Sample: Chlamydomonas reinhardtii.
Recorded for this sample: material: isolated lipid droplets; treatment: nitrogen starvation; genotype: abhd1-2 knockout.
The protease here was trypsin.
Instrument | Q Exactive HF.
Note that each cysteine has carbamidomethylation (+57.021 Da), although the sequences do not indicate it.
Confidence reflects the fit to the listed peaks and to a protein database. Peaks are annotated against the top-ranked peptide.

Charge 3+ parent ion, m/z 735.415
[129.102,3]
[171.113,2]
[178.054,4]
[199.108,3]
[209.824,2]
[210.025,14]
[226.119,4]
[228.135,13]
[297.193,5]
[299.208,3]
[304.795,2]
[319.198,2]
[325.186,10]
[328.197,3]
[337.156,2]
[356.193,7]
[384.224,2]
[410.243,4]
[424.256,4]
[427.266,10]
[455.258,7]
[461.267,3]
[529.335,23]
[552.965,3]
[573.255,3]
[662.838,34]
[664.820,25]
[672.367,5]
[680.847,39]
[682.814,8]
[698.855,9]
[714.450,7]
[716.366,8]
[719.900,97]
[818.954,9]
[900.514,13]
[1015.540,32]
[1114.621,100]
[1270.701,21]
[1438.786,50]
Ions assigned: 319.198 y3, 529.335 y5, 714.450 y7, 900.514 y9, 1015.540 y10, 1114.621 y11, 1270.701 y13, 1438.786 y15, 719.900 y15^2, 818.954 y17^2, 228.135 b3, 384.224 b5, 455.258 b6, 129.102 y1-H2O, 427.266 a6, 171.113 internal PT-CO, 199.108 internal PT, 226.119 internal PAG, 325.186 internal PAGV, 424.256 internal PAGVV
Hits:
  AGVVGAIPTPAGVVDADGKPLTAK | 99%
Modifications: none
Elemental formula: C98H166N26O31
Theoretical neutral mass: 2203.2212 Da
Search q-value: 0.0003
Measured neutral mass: 2203.223 Da
Residues whose order the peaks leave open: A1-V3, V4-G5, P8-T9, P10-A11, G12-V13, A16-D17, G18-K19, P20-L21, T22-K24